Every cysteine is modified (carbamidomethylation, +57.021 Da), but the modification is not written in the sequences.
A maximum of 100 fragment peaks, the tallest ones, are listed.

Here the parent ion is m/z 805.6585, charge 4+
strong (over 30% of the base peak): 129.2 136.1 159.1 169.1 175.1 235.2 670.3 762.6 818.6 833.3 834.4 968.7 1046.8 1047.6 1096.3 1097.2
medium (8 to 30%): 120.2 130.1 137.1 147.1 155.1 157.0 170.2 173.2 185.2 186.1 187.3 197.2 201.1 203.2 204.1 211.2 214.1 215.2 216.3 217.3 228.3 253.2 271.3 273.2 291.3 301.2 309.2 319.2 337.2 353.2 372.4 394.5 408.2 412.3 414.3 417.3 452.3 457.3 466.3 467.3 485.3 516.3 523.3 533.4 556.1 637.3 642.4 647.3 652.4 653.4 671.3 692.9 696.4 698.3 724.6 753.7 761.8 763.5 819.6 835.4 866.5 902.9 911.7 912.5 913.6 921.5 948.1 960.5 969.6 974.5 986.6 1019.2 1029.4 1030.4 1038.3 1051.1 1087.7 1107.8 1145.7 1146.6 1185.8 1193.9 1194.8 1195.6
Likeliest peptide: HPSYANYPVVGVNWIQAVEFSKWRTDR - 0.99
Modified residues: none | Calculated monoisotopic mass: 3218.6050 Da | Bond coverage: 11 of 26 | Precursor neutral mass: 3218.605 Da
Explained peaks:
- 175.1: y1
- 818.6: y13++
- 911.7: y14++
- 968.7: y15++
- 1046.8: y17++
- 1096.3: y18++
- 1145.7: y19++
- 235.2: b2
- 485.3: b4
- 670.3: b6
- 833.3: b7
- 417.3: b7++
- 1029.4: b9
- 120.2: F immonium
- 136.1: Y immonium
- 159.1: W immonium
- 671.3: b6 iso1
- 834.4: b7 iso1
- 1030.4: b9 iso1

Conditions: Taxonomy: Flavobacterium sp. 316. Conditions of this sample: strain: DSM2064 (UW101); treatment: phosphate deplete; dose: 50 µM KH2PO4; medium: Minimal A medium with glucose. The protease used was trypsin. The mass spectrometer used for acquisition was Orbitrap Fusion ETD. Fragment m/z values are accurate only to about 0.5.